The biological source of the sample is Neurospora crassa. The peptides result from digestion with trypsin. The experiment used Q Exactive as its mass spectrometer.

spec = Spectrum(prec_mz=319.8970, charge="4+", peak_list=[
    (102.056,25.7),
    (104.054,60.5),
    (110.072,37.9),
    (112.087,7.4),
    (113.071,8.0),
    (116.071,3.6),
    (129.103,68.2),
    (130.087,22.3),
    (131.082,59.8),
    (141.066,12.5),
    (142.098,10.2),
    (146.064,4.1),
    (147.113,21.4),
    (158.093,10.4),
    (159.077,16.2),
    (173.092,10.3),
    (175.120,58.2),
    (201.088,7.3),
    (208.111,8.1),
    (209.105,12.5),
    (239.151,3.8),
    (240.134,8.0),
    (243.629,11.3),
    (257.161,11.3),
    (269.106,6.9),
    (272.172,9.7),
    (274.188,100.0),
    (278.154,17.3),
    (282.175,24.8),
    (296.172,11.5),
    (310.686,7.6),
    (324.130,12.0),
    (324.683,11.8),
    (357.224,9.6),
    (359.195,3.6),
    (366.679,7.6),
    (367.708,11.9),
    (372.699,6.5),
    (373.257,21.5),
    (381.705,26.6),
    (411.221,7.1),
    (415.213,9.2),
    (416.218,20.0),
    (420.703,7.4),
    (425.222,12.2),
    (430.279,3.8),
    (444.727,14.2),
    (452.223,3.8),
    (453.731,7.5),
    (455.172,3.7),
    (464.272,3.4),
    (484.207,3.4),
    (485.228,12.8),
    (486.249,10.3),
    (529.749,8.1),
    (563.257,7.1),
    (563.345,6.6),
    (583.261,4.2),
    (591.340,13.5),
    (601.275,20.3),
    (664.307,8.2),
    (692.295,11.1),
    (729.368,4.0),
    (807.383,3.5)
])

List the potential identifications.
- MSAEEKDAHMK (almost certain)

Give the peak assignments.
immonium E = 102.056, immonium M = 104.054, immonium H = 110.072, y1-H2O = 129.103, y1-NH3 = 130.087, y1 = 147.113, y3^2 = 208.111, y4^2 = 243.629, y2 = 278.154, internal DAH = 324.130, y3 = 415.213, y7-H2O^2 = 420.703, internal KDAH = 452.223, internal DAHM = 455.172, y8-H2O^2 = 485.228, y4 = 486.249, y9^2 = 529.749, y5-H2O = 583.261, y5 = 601.275, y6 = 729.368

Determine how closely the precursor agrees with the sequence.
The m/z should be 319.8970 in theory, so the error is +0.1 ppm.

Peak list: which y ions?
y1, y2, y3, y4, y5, y6 and y9.

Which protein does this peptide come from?
proline--tRNA ligase (NCU04449, Q7RWB7), residues 349 to 359.

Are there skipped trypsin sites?
Yes, 1: after K6.